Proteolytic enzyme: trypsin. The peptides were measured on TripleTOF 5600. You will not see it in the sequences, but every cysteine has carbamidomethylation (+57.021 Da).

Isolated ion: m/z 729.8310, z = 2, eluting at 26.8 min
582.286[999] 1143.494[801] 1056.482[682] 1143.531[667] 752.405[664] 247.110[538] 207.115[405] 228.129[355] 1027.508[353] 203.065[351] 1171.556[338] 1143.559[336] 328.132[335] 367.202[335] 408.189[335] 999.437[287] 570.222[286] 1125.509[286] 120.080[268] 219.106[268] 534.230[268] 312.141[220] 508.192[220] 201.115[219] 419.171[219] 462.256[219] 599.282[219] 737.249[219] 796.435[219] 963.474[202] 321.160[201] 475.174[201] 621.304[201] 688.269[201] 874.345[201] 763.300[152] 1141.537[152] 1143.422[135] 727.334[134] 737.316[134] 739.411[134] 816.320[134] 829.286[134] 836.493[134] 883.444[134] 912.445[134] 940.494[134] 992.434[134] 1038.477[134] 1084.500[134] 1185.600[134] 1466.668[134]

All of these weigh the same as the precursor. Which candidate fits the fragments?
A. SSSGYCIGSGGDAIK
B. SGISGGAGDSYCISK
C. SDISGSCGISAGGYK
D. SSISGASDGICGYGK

Option C: SDISGSCGISAGGYK. Matched b and y fragment ions: 1 for A, 0 for B, 7 for C and 1 for D.

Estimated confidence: secure
Peak assignments: 582.29 is y6; 1143.49 is y12; 1056.48 is y11; 752.41 is y8; 203.07 is b2; 367.20 is y3; 999.44 is y10; 1125.51 is y12-H2O; 1038.48 is y11-H2O